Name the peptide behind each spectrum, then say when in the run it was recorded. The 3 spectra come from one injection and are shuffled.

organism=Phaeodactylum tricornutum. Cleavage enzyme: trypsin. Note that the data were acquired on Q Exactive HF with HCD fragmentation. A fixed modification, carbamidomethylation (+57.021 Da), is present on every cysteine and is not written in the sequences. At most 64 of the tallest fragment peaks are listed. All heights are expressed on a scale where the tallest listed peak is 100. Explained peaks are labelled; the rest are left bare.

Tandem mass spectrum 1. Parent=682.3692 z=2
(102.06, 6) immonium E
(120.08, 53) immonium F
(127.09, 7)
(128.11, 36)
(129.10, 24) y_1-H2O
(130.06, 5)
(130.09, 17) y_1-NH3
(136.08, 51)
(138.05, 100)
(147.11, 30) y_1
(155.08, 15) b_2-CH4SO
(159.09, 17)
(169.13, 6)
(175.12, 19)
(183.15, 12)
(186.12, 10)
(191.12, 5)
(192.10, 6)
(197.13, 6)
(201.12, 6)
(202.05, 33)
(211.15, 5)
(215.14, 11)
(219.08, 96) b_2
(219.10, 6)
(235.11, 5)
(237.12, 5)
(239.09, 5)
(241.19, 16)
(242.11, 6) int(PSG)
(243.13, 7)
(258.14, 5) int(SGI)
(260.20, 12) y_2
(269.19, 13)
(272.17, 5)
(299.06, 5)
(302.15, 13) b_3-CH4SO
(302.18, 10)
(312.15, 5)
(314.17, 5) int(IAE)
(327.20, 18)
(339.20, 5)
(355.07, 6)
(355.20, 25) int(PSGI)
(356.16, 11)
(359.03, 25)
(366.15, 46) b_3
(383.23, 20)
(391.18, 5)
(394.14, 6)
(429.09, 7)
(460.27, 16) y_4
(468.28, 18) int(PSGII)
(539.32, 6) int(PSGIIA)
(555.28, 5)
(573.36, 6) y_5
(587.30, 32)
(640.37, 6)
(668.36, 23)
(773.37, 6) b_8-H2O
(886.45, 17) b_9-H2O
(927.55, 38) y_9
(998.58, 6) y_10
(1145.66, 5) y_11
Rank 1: AM[Oxidation]FAPSGIIAEIK
Chance of being right: 99%
RT (min): 79.4

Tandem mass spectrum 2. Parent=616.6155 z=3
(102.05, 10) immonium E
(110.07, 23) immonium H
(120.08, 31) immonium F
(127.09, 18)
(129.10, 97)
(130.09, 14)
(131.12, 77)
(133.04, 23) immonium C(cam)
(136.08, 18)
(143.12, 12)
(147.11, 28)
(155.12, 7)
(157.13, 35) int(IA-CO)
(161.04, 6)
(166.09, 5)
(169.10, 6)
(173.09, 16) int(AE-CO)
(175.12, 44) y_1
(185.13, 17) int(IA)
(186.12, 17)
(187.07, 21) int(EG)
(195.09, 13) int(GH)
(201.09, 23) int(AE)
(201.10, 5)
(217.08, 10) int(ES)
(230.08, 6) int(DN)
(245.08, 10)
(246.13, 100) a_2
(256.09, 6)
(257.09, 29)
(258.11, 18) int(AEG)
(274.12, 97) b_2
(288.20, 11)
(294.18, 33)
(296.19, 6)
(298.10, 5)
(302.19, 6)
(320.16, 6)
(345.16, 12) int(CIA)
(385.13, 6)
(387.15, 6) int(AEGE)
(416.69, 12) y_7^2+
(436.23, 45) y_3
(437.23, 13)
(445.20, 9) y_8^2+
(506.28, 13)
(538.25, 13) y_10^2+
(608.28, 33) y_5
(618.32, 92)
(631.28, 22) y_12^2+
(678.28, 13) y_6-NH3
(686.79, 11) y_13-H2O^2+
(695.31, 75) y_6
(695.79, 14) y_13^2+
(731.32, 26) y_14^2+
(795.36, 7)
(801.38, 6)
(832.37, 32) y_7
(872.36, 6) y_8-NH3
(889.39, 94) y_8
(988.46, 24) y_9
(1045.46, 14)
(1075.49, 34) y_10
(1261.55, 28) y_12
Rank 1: ICIAEGESVGHSGDNFR
Chance of being right: 99%
RT (min): 34.4

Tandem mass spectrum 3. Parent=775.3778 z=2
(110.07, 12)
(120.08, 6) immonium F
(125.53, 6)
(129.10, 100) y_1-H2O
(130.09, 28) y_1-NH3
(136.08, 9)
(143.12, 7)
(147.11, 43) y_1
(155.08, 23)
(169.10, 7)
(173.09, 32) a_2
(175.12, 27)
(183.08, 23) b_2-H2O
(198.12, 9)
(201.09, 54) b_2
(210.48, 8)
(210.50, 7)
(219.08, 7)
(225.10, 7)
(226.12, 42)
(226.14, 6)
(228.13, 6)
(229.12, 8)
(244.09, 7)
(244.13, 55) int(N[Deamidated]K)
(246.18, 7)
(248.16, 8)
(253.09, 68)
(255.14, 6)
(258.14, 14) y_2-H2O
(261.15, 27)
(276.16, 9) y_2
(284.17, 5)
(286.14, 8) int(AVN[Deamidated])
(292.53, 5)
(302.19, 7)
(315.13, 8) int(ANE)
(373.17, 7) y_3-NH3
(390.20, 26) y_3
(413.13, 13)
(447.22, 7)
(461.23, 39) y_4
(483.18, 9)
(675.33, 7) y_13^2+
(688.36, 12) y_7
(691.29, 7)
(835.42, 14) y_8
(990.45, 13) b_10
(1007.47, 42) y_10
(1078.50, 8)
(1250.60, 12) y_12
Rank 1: EAVN[Deamidated]KGDFGAVANEK
Chance of being right: 99%
RT (min): 22.6